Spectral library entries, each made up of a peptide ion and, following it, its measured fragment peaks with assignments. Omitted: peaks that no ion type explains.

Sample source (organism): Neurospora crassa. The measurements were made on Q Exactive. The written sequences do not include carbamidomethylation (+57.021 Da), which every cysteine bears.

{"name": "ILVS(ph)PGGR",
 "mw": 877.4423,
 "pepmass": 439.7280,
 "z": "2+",
 "peakList": [[112.088, 21, "imm(R-NH3)"], [158.093, 19, "y1-NH3"], [175.119, 100, "y1"], [199.181, 60, "a2"], [227.177, 24, "b2"], [386.216, 55, "y4"], [455.227, 22, "y5-H3PO4"], [554.306, 91, "y6-H3PO4"], [667.390, 23, "y7-H3PO4"]]}
Certainty: high, 99%